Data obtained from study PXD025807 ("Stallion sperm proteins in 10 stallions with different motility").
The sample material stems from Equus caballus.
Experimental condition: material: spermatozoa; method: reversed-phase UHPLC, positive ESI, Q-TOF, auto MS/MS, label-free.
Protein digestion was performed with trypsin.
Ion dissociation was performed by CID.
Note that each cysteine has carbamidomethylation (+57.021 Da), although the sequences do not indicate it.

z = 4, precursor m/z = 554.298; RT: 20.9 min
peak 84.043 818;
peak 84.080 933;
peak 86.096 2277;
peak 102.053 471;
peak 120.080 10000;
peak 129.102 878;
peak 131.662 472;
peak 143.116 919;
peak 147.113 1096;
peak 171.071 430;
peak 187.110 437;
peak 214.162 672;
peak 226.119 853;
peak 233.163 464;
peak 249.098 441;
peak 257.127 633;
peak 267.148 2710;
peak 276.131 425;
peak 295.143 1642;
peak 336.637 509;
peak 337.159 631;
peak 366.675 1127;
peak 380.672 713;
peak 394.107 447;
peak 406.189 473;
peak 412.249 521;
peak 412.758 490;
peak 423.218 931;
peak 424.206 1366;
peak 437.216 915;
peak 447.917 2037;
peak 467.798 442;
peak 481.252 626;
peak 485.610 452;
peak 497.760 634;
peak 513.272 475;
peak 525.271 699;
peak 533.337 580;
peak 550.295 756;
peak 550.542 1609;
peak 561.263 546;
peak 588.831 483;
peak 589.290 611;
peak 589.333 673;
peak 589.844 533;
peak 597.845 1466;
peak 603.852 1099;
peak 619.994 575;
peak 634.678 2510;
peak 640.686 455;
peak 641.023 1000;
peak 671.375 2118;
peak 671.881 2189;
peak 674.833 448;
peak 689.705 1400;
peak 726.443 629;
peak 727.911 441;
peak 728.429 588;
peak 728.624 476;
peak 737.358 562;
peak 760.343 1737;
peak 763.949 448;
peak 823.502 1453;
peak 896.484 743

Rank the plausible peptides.
FFQHEALFENKPLAQGPLK
Confidence: 99%
Other contenders: none

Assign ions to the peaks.
147.11 is y1 | 726.44 is y7 | 823.50 is y8 | 412.25 is y8^2+ | 597.85 is y11^2+ | 671.38 is y12^2+ | 447.92 is y12^3+ | 727.91 is y13^2+ | 485.61 is y13^3+ | 896.48 is y16^2+ | 640.69 is y17^3+ | 689.71 is y18^3+ | 295.14 is b2 | 760.34 is b6 | 380.67 is b6^2+ | 437.22 is b7^2+ | 129.10 is y1-H2O | 467.80 is y9-NH3^2+ | 588.83 is y11-H2O^2+ | 589.33 is y11-NH3^2+ | 336.64 is b5-NH3^2+ | 267.15 is a2 | 276.13 is internal FQ | 84.04 is imm. E-H2O | 84.08 is imm. K-NH3 | 86.10 is imm. L/I | 120.08 is imm. F | 641.02 is y17^3+ isotope | 671.88 is y12^2+ isotope